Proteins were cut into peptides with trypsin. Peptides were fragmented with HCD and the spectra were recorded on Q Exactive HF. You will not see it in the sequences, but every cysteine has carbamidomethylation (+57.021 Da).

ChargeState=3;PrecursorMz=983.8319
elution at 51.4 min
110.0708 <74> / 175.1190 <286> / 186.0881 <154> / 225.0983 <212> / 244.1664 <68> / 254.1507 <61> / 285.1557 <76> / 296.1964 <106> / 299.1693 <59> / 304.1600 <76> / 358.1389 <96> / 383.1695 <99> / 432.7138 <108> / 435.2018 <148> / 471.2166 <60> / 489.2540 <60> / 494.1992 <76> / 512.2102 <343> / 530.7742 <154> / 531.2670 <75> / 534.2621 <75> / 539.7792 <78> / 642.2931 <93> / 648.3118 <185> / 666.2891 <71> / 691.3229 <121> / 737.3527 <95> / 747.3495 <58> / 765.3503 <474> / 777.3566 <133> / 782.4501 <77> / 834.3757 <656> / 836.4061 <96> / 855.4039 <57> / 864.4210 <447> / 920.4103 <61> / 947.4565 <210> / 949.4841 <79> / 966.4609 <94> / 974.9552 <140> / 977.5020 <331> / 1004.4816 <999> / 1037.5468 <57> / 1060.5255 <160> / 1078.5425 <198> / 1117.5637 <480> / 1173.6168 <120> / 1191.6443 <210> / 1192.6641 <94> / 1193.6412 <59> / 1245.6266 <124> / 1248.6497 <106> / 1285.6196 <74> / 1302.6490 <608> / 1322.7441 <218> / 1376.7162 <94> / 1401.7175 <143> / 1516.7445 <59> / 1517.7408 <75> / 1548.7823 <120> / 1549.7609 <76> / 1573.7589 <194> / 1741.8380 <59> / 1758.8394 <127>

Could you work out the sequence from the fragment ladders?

Precursor record: m/z 983.8319 | charge 3+ | neutral mass 2948.474 Da.

y fragments, read from the C-terminus, starting with one water and one proton (19.018):
y1 175.1190: +156.1012 = R
y2 304.1600: +129.0410 = E
y3 435.2018: +131.0418 = M
y4 534.2621: +99.0603 = V
y5 648.3118: +114.0497 = N
y6 777.3566: +129.0448 = E
y7 834.3757: +57.0191 = G
y8 947.4565: +113.0808 = L/I
y9 1004.4816: +57.0251 = G
y10 1117.5637: +113.0821 = L/I
y11 1245.6266: +128.0629 = Q
y12 1302.6490: +57.0224 = G
y13 1401.7175: +99.0685 = V
y14 1516.7445: +115.0270 = D
y15 1573.7589: +57.0144 = G
y17 1758.8394: +185.0805 = a gap, perhaps A + N, or G + Q
MH+ minus the last y ion: 1190.64 = residues not identified by this step

b ions in order from the N-terminus, measured from a proton (1.007):
b2 225.0983: +224.0910 = a gap, perhaps H + S
b4 383.1695: +158.0712 = a gap, perhaps A + S, or G + T
b5 512.2102: +129.0407 = E
b7 666.2891: +154.0789 = a gap, perhaps G + P
b8 765.3503: +99.0612 = V
b9 864.4210: +99.0707 = V
b10 977.5020: +113.0810 = L/I
b11 1078.5425: +101.0405 = T
b12 1191.6443: +113.1018 = L/I
b13 1248.6497: +57.0054 = G
b14 1376.7162: +128.0665 = Q
b16 1548.7823: +172.0661 = a gap, perhaps A + T, or D + G

What the steps support is {224.0910}{158.0712}E{154.0789}VVLTLGQGDVGQLGLGENVMER; they leave the rest open. L stands for leucine or isoleucine, which have the same mass.

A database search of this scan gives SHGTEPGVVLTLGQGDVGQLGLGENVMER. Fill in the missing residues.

224.0910 Da is SH, whose residues add up to 224.091.
158.0712 Da is GT, whose residues add up to 158.069.
154.0789 Da is PG, whose residues add up to 154.074.
The whole peptide comes to 2948.466 Da, against 2948.474 measured.

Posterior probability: 99%
Explained peaks: 110.0708 -> imm(H), 175.1190 -> y1, 186.0881 -> int. GQ, 225.0983 -> b2, 254.1507 -> int. PGV, 285.1557 -> int. VGQ, 299.1693 -> int. LGQ, 304.1600 -> y2, 383.1695 -> b4, 432.7138 -> b9^2, 435.2018 -> y3, 489.2540 -> b10^2, 494.1992 -> b5-H2O, 512.2102 -> b5, 530.7742 -> b11-H2O^2, 534.2621 -> y4, 539.7792 -> b11^2, 648.3118 -> y5, 666.2891 -> b7, 737.3527 -> a8, 747.3495 -> b8-H2O, 765.3503 -> b8, 777.3566 -> y6, 834.3757 -> y7, 864.4210 -> b9, 947.4565 -> y8, 977.5020 -> b10, 1004.4816 -> y9, 1078.5425 -> b11, 1117.5637 -> y10, 1173.6168 -> b12-H2O, 1191.6443 -> b12, 1245.6266 -> y11, 1248.6497 -> b13, 1285.6196 -> y12-NH3, 1302.6490 -> y12, 1376.7162 -> b14, 1401.7175 -> y13, 1516.7445 -> y14, 1517.7408 -> y14 M+1, 1548.7823 -> b16, 1573.7589 -> y15, 1741.8380 -> y17-NH3, 1758.8394 -> y17